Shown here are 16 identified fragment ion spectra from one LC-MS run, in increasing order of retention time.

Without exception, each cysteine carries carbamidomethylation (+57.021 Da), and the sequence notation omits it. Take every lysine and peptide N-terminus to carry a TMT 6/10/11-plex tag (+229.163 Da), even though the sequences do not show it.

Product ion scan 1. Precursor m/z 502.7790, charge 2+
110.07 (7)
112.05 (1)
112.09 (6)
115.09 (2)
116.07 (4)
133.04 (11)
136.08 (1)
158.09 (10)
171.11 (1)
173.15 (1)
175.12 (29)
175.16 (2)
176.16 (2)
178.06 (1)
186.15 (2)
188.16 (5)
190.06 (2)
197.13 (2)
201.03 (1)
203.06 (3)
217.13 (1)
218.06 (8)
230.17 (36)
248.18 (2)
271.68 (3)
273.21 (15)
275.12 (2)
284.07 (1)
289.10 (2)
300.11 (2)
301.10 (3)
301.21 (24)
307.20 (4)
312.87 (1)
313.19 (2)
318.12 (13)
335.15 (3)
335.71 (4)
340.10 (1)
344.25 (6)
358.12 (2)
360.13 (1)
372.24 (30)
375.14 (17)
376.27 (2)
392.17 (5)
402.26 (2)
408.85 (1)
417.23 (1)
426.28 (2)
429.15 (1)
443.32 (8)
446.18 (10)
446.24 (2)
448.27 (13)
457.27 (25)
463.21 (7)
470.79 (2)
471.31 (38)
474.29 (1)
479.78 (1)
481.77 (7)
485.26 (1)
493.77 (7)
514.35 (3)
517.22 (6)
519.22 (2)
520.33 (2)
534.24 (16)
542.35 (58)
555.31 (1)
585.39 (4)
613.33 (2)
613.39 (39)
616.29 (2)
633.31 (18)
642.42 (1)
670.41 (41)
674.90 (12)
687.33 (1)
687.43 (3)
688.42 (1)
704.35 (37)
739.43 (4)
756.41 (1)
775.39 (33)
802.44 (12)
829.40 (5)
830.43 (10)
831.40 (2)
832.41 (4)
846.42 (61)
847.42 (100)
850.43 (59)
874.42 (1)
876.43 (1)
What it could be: {"AAVAAGCR": "secure"}
Explained intensity: 56%
Identified fragments: immonium R-NH3 = 112.09; immonium C(cam) = 133.04; y1-NH3 = 158.09; internal AV = 171.11; y1 = 175.12; internal GC-CO = 190.06; internal GC = 218.06; intact tag = 230.17; a1 = 273.21; internal AGC = 289.10; b1 = 301.21; internal AVAA = 313.19; y2-NH3 = 318.12; y2 = 335.15; a2 = 344.25; internal AAGC = 360.13; b2 = 372.24; y3-NH3 = 375.14; y3 = 392.17; a3 = 443.32; y4-NH3 = 446.18; y4 = 463.21; b3 = 471.31; precursor-H2O^2+ = 493.77; a4 = 514.35; y5-NH3 = 517.22; y5 = 534.24; b4 = 542.35; a5 = 585.39; b5 = 613.39; y6-NH3 = 616.29; y6 = 633.31; b6 = 670.41; y7-NH3 = 687.33; y7 = 704.35; a7 = 802.44; b7 = 830.43

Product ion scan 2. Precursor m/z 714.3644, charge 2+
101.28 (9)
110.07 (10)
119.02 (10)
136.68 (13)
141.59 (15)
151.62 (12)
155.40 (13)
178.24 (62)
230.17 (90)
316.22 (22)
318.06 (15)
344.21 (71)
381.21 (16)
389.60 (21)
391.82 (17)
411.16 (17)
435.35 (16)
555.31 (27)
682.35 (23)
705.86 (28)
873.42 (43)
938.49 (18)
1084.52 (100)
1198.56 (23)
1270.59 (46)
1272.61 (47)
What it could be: {"NPNPSAQWER": "probable"}
Explained intensity: 51%
Identified fragments: intact tag = 230.17; a1 = 316.22; b1 = 344.21; b3 = 555.31; precursor-NH3^2+ = 705.86; y7 = 873.42; b7 = 938.49; y9 = 1084.52

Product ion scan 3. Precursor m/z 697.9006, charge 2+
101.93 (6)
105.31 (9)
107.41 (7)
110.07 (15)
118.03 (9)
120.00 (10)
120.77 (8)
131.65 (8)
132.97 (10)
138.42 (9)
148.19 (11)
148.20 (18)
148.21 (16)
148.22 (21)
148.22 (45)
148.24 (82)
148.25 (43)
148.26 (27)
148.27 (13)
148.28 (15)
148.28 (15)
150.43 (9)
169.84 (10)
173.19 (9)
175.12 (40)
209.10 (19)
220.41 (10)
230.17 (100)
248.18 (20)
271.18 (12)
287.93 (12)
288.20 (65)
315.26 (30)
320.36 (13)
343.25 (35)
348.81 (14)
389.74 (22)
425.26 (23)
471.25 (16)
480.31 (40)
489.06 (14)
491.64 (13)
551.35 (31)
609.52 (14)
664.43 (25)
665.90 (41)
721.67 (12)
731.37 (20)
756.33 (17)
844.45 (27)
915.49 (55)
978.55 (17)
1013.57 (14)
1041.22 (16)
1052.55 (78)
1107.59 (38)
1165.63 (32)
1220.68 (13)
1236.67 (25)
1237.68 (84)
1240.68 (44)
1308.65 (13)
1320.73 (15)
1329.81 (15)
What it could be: {"LHAINAEEIR": "secure"}
Explained intensity: 44%
Identified fragments: immonium H = 110.07; y1 = 175.12; intact tag = 230.17; y2-NH3 = 271.18; y2 = 288.20; a1 = 315.26; b1 = 343.25; b5^2+ = 389.74; b6^2+ = 425.26; b2 = 480.31; b3 = 551.35; b4 = 664.43; y6 = 731.37; y7 = 844.45; y8 = 915.49; b7 = 978.55; y9 = 1052.55; b8 = 1107.59; b9 = 1220.68

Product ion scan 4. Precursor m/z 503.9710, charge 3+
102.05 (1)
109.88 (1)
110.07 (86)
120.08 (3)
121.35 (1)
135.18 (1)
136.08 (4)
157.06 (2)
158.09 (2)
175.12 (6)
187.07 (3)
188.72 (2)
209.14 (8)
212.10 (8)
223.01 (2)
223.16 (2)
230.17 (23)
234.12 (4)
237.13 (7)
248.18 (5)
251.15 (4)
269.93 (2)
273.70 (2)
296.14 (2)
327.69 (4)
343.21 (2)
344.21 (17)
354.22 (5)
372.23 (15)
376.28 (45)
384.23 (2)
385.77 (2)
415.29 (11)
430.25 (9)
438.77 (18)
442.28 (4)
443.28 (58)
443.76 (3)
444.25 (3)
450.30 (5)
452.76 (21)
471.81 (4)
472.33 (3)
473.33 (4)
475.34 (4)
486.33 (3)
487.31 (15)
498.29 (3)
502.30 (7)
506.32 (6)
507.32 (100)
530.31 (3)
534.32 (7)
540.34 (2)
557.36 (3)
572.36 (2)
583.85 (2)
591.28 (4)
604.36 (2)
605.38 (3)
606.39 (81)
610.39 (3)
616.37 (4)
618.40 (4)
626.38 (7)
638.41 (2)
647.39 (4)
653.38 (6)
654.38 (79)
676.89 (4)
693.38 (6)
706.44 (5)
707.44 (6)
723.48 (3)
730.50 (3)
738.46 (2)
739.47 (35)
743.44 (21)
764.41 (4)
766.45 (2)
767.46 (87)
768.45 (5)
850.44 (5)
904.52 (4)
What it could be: {"NVPNLHVMK": "secure"}
Explained intensity: 77%
Identified fragments: immonium H = 110.07; internal HV-CO = 209.14; internal PN = 212.10; internal LH-CO = 223.16; intact tag = 230.17; internal HV = 237.13; internal LH = 251.15; b1 = 344.21; y4^2+ = 372.23; y1 = 376.28; a2 = 415.29; b2 = 443.28; b6-H2O^2+ = 443.76; b6-NH3^2+ = 444.25; b6^2+ = 452.76; precursor-NH3^3+ = 498.29; b7^2+ = 502.30; y2 = 507.32; y7^2+ = 534.32; b3 = 540.34; y8^2+ = 583.85; y3 = 606.39; a4 = 626.38; b4 = 654.38; a5 = 739.47; y4 = 743.44; b5 = 767.46; b6 = 904.52

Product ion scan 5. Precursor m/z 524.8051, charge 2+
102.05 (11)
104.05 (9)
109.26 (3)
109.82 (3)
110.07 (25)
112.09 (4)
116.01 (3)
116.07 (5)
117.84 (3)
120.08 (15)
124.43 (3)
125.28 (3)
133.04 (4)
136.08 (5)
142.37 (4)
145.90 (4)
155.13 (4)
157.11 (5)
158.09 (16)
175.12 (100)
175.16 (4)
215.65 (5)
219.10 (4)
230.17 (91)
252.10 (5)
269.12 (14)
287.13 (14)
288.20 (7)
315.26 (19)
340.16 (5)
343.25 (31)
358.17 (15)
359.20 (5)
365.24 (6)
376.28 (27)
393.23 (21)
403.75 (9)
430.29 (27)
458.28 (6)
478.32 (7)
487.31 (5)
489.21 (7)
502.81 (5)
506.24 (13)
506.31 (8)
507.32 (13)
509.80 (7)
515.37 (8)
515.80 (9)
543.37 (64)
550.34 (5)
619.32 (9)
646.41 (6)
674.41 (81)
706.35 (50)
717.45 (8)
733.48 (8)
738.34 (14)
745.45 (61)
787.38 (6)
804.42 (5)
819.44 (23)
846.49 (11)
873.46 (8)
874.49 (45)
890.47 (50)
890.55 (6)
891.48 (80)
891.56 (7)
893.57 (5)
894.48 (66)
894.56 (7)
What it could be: {"ISIMAER": "secure"}
Explained intensity: 57%
Identified fragments: immonium E = 102.05; immonium M = 104.05; immonium R-NH3 = 112.09; y1-H2O = 157.11; y1-NH3 = 158.09; y1 = 175.12; intact tag = 230.17; y2-NH3 = 287.13; a1 = 315.26; b1 = 343.25; y3-NH3 = 358.17; b2 = 430.29; y4-NH3 = 489.21; y4 = 506.24; a3 = 515.37; precursor-H2O^2+ = 515.80; b3 = 543.37; y5 = 619.32; a4 = 646.41; b4 = 674.41; y6 = 706.35; a5 = 717.45; b5 = 745.45; a6 = 846.49; b6 = 874.49

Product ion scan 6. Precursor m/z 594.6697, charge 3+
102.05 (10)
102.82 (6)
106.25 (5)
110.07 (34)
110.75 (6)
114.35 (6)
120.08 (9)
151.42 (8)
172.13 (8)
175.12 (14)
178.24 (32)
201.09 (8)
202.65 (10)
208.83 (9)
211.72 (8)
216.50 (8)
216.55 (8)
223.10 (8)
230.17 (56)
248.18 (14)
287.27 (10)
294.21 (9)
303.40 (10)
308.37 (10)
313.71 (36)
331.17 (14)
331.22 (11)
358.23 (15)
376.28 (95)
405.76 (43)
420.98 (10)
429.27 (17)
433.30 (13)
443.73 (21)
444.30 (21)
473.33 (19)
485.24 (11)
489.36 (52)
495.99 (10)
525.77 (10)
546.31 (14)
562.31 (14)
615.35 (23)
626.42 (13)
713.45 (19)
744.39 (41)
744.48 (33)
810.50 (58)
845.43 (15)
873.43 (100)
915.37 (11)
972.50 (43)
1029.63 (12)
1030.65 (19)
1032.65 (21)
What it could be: {"QAWEEVPSHIK": "secure"}
Explained intensity: 59%
Identified fragments: immonium E = 102.05; immonium H = 110.07; intact tag = 230.17; y3^2+ = 313.71; b1 = 358.23; y1 = 376.28; y5^2+ = 405.76; b2 = 429.27; y2 = 489.36; b3 = 615.35; y3 = 626.42; y4 = 713.45; b4 = 744.39; y5 = 810.50; a5 = 845.43; b5 = 873.43; b6 = 972.50

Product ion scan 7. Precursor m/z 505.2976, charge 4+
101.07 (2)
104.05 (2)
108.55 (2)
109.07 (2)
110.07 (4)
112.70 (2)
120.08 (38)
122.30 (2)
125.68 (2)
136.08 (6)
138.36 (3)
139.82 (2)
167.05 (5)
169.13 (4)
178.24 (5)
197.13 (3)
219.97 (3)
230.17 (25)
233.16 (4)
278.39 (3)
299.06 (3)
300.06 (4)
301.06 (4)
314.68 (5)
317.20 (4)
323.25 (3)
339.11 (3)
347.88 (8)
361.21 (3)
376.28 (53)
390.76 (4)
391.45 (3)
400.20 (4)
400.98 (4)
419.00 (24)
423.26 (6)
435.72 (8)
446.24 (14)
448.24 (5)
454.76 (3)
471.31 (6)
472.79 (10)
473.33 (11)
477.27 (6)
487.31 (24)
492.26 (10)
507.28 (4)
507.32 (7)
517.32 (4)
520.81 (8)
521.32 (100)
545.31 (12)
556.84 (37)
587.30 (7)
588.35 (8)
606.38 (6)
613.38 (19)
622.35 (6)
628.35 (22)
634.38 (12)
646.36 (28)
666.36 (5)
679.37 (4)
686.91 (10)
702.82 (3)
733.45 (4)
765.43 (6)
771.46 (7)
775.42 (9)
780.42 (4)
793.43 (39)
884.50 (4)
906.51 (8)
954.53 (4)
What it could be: {"SEVTFLAPVTRPDK": "secure"}
Explained intensity: 64%
Identified fragments: immonium F = 120.08; internal PV-CO = 169.13; internal PV = 197.13; intact tag = 230.17; b1 = 317.20; y7^3+ = 347.88; y1 = 376.28; y5^2+ = 423.26; b2 = 446.24; y6^2+ = 472.79; a3 = 517.32; y7^2+ = 521.32; b3 = 545.31; y8^2+ = 556.84; y3 = 588.35; y9^2+ = 613.38; b4-H2O = 628.35; b4 = 646.36; internal PVTRPD = 666.36; y10^2+ = 686.91; a5 = 765.43; b5-H2O = 775.42; b5 = 793.43; b6 = 906.51

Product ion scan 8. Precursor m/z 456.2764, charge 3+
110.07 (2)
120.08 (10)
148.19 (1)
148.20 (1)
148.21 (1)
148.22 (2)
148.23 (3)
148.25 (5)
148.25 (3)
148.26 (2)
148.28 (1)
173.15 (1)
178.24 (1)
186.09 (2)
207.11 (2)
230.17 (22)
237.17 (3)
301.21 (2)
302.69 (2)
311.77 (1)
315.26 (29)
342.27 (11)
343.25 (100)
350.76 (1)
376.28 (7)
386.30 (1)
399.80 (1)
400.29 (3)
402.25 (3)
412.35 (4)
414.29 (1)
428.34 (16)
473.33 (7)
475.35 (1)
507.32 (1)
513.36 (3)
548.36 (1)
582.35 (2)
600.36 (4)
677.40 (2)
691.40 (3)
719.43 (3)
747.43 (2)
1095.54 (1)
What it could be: {"ATPTFFPK": "probable"}
Explained intensity: 23%
Identified fragments: immonium F = 120.08; intact tag = 230.17; y2^2+ = 237.17; b1 = 301.21; y1 = 376.28; b2 = 402.25; y2 = 473.33; b4-H2O = 582.35; b4 = 600.36; a5 = 719.43; b5 = 747.43

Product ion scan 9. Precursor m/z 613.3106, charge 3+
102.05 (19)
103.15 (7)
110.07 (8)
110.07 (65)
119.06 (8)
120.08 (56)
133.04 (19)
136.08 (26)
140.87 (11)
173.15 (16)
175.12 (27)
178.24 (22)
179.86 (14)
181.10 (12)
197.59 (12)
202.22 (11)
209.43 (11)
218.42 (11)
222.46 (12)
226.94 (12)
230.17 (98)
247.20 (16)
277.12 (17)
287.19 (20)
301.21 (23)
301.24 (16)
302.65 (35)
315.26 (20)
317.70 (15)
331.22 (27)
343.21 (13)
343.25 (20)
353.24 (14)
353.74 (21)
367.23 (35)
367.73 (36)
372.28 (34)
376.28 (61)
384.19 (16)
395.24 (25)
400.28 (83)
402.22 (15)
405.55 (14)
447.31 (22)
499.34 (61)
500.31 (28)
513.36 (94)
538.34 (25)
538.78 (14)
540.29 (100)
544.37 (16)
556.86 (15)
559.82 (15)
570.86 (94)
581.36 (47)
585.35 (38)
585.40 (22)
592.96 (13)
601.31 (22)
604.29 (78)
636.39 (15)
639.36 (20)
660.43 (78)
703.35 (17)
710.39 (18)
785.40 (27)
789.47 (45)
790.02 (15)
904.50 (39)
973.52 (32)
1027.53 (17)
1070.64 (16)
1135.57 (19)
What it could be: {"AVIFEDCAVPM(ox)ANR": "secure"}
Explained intensity: 43%
Identified fragments: immonium E = 102.05; immonium F = 120.08; immonium C(cam) = 133.04; y1 = 175.12; intact tag = 230.17; b1 = 301.21; y5^2+ = 302.65; a2 = 372.28; b2 = 400.28; b3 = 513.36; y5-CH4SO = 540.29; y5 = 604.29; y6-CH4SO = 639.36; b4 = 660.43; y6 = 703.35; y7-CH4SO = 710.39; b5 = 789.47; b6 = 904.50; b8 = 1135.57

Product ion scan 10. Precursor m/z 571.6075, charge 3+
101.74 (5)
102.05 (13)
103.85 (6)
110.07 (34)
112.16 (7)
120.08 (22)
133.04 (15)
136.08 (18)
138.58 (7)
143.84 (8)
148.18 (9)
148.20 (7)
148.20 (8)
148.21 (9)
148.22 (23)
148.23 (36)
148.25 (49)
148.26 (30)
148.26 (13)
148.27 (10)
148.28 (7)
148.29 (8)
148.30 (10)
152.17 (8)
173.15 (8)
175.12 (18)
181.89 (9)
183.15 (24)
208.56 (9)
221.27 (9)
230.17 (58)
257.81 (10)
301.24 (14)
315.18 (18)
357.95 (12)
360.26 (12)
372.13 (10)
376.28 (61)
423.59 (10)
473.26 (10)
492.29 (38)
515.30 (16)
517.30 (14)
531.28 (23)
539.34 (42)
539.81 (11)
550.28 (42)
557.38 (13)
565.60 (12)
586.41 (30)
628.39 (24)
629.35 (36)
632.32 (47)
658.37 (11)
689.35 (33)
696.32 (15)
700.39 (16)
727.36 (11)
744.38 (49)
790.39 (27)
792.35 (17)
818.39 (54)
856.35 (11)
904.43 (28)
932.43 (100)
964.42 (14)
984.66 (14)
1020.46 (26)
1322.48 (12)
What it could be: {"M(ox)GFDCIDHGFLR": "secure"}
Explained intensity: 32%
Identified fragments: immonium H = 110.07; immonium F = 120.08; immonium C(cam) = 133.04; y1 = 175.12; intact tag = 230.17; y5^2+ = 315.18; y4 = 492.29; b3-CH4SO = 517.30; precursor-CH4SO^3+ = 550.28; precursor-H2O^3+ = 565.60; y5 = 629.35; b4-CH4SO = 632.32; b4 = 696.32; y6-NH3 = 727.36; y6 = 744.38; b5 = 856.35; b7-CH4SO = 1020.46

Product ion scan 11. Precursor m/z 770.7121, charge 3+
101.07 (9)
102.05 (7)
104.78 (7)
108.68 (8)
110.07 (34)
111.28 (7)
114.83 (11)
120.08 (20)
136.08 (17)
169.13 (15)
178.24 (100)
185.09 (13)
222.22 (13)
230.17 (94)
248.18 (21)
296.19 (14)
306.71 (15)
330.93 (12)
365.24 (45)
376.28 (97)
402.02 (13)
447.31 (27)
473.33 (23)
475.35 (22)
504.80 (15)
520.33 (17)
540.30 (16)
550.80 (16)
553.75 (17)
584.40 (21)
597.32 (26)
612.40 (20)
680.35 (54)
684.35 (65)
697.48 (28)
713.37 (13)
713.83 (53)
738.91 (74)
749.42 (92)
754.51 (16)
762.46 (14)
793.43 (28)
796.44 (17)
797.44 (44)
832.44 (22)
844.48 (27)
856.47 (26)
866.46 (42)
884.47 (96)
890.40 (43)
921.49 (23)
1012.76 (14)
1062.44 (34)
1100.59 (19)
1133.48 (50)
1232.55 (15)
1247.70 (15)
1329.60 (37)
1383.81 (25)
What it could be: {"YFGSLSPPVAGDSRPGGGSGES": "secure"}
Explained intensity: 42%
Identified fragments: immonium E = 102.05; immonium F = 120.08; immonium Y = 136.08; intact tag = 230.17; a1 = 365.24; b2 = 540.30; b3 = 597.32; b4 = 684.35; y16^2+ = 713.83; b5 = 797.44; b14^2+ = 832.44; a6 = 856.47; b6-H2O = 866.46; b6 = 884.47; y10 = 890.40; y12 = 1062.44; y13 = 1133.48; y14 = 1232.55; y15 = 1329.60

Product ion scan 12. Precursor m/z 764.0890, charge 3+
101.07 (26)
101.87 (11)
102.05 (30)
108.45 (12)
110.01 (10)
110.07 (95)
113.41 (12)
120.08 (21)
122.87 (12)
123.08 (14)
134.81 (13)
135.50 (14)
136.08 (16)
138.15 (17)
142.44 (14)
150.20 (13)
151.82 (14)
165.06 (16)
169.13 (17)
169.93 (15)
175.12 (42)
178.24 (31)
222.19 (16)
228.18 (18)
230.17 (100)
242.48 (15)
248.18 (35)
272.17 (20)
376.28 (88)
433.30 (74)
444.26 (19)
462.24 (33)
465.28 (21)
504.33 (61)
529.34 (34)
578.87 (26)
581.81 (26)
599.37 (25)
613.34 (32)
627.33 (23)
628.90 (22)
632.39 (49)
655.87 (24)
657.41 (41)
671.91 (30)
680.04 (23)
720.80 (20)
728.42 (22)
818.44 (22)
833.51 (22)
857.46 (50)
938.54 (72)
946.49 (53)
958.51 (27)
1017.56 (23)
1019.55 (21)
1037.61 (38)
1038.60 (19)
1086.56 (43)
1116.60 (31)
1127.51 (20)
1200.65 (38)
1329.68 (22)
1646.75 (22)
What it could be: {"SQVICEVAHVTLQGGPPLR": "probable"}
Explained intensity: 30%
Identified fragments: immonium Q = 101.07; immonium E = 102.05; immonium H = 110.07; y1 = 175.12; intact tag = 230.17; y4-NH3 = 465.28; b9^2+ = 627.33; b4 = 657.41; y9 = 938.54; b6 = 946.49; y10 = 1037.61; b8 = 1116.60

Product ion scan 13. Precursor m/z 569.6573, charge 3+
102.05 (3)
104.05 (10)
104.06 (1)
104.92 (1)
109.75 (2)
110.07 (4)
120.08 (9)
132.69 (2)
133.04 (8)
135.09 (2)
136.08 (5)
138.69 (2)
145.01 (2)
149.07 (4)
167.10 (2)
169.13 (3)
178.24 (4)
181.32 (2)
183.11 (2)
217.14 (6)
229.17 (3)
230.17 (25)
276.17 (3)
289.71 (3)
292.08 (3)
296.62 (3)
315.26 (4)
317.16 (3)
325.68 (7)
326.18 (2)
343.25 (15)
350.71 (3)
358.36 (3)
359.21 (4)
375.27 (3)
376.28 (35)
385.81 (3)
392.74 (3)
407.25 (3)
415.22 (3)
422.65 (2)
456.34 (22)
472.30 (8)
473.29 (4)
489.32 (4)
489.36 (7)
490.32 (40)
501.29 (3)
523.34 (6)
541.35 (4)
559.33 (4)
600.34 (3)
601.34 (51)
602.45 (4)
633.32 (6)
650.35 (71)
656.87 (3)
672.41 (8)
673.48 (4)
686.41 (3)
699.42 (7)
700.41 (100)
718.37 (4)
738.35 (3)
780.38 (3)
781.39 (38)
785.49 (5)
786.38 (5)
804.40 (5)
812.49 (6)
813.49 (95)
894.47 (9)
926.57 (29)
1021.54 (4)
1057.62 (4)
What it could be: {"ELEVLLMCNK": "secure"}
Explained intensity: 73%
Identified fragments: immonium E = 102.05; immonium M = 104.05; immonium C(cam) = 133.04; intact tag = 230.17; internal MC = 292.08; y3-NH3^2+ = 317.16; y3^2+ = 325.68; b1 = 359.21; y1 = 376.28; b2 = 472.30; y2-NH3 = 473.29; y2 = 490.32; b3 = 601.34; y3-NH3 = 633.32; y3 = 650.35; a4 = 672.41; b4 = 700.41; y4 = 781.39; a5 = 785.49; b5 = 813.49; y5 = 894.47; b6 = 926.57; b7 = 1057.62

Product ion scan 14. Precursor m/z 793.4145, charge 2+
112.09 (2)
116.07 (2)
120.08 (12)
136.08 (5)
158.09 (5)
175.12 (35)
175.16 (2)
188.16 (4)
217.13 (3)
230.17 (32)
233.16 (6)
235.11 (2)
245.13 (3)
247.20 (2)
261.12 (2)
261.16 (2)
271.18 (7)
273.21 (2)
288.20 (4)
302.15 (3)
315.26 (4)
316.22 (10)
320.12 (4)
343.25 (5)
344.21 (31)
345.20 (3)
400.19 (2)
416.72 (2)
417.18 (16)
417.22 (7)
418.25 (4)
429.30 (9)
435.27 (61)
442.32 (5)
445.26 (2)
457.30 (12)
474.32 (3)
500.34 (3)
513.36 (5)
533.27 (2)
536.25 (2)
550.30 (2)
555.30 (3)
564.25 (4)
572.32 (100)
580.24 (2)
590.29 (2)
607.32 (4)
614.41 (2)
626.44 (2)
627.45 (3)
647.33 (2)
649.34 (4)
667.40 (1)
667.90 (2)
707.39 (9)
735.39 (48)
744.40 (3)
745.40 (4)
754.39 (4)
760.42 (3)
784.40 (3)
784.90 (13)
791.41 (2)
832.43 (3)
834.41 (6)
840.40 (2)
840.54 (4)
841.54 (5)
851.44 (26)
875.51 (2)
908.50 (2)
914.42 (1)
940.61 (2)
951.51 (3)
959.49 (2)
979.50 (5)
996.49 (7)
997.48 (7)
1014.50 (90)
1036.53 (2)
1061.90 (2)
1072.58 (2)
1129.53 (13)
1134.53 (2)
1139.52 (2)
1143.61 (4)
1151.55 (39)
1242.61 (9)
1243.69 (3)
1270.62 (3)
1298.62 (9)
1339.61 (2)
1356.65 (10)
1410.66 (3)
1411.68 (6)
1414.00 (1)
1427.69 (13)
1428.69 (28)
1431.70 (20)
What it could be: {"NLDYPFGDFLR": "secure"}
Explained intensity: 78%
Identified fragments: immonium R-NH3 = 112.09; immonium F = 120.08; immonium Y = 136.08; y1-NH3 = 158.09; y1 = 175.12; internal PF-CO = 217.13; intact tag = 230.17; internal FL-CO = 233.16; internal PF = 245.13; internal YP = 261.12; internal FL = 261.16; y2-NH3 = 271.18; y2 = 288.20; internal PFG = 302.15; a1 = 316.22; internal FGD = 320.12; b1 = 344.21; internal PFGD = 417.18; y7-H2O^2+ = 417.22; y3-NH3 = 418.25; a2 = 429.30; y3 = 435.27; b2 = 457.30; y4-NH3 = 533.27; y4 = 550.30; b3-NH3 = 555.30; internal PFGDF = 564.25; b3 = 572.32; y5-NH3 = 590.29; y5 = 607.32; a4 = 707.39; b4 = 735.39; y6 = 754.39; precursor-H2O^2+ = 784.40; precursor-NH3^2+ = 784.90; b5 = 832.43; y7-NH3 = 834.41; y7 = 851.44; a6 = 951.51; b6 = 979.50; y8-H2O = 996.49; y8-NH3 = 997.48; y8 = 1014.50; b7 = 1036.53; y9 = 1129.53; b8-NH3 = 1134.53; b8 = 1151.55; y10 = 1242.61; a9 = 1270.62; b9 = 1298.62

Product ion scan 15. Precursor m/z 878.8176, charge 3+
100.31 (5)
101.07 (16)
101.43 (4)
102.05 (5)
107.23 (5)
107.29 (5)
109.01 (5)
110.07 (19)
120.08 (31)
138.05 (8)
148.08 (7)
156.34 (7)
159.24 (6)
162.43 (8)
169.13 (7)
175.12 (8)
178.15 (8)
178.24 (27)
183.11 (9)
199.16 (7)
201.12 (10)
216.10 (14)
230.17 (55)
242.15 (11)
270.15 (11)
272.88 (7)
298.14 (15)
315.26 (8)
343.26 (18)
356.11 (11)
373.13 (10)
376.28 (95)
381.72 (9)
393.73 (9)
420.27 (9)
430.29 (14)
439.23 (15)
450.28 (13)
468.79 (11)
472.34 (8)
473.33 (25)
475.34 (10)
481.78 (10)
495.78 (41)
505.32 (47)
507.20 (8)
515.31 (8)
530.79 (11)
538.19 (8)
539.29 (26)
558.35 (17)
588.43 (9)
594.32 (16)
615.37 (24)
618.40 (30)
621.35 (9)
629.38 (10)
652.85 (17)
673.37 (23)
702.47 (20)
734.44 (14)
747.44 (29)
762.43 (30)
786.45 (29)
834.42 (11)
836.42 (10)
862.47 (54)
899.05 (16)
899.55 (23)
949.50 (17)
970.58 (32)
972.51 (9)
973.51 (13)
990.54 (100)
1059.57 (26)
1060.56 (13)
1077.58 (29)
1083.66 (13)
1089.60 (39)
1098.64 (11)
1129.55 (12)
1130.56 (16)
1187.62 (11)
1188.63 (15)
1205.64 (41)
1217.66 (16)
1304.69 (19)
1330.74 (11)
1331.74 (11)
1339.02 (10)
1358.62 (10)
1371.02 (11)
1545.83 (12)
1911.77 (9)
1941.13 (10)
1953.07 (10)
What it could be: {"ISQGFDISQVLQVQDELEK": "secure"}
Explained intensity: 53%
Identified fragments: immonium Q = 101.07; immonium E = 102.05; immonium F = 120.08; internal IS-H2O = 183.11; internal IS = 201.12; internal SQ = 216.10; intact tag = 230.17; internal LQ = 242.15; a1 = 315.26; b1 = 343.26; internal QDE = 373.13; y1 = 376.28; b2 = 430.29; y2 = 505.32; b3 = 558.35; b4 = 615.37; y3 = 618.40; a5 = 734.44; y4 = 747.44; b5 = 762.43; y5 = 862.47; y6-H2O = 972.51; b7 = 990.54; b8-H2O = 1059.57; b8-NH3 = 1060.56; b8 = 1077.58; y7 = 1089.60; b9-H2O = 1187.62; b9-H2O isotope = 1188.63; b9 = 1205.64; y8 = 1217.66; b10 = 1304.69; y9 = 1330.74; y9 isotope = 1331.74

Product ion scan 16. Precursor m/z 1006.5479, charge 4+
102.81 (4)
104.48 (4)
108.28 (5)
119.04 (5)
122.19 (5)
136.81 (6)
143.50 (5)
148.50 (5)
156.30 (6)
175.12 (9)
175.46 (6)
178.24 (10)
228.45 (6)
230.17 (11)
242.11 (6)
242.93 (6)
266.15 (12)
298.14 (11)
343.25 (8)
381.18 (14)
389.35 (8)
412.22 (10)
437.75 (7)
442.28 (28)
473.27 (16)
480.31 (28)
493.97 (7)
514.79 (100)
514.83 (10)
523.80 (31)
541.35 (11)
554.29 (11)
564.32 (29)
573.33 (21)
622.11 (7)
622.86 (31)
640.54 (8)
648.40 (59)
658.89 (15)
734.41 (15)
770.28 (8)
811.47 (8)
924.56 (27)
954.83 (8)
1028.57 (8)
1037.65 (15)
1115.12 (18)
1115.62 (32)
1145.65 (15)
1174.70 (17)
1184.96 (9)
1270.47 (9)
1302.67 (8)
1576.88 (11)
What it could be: {"LHPAPEATVVATCAFPSVQAAVDSTVHILQAAVPVAR": "probable"}
Explained intensity: 74%
Identified fragments: y1 = 175.12; intact tag = 230.17; internal PAP = 266.15; internal APE = 298.14; b1 = 343.25; internal PSVQ = 412.22; b6^2+ = 437.75; y4 = 442.28; b7^2+ = 473.27; b2 = 480.31; b8-H2O^2+ = 514.79; b8^2+ = 523.80; y5 = 541.35; internal PSVQAA = 554.29; b9-H2O^2+ = 564.32; b9^2+ = 573.33; b10^2+ = 622.86; b4 = 648.40; y8 = 811.47; y9 = 924.56; b8-H2O = 1028.57; y10 = 1037.65; y22^2+ = 1115.12; y22^2+ isotope = 1115.62; b9 = 1145.65; y11 = 1174.70; y15 = 1576.88

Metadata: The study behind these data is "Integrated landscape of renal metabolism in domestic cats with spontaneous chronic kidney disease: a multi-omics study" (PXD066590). The sample material stems from Felis catus. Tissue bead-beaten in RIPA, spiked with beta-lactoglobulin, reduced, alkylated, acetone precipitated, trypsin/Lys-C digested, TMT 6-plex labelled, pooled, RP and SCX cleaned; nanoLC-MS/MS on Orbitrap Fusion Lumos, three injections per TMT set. Experimental condition: material: kidney medulla. The proteins were cleaved with trypsin. Note that the instrument was Orbitrap Fusion Lumos.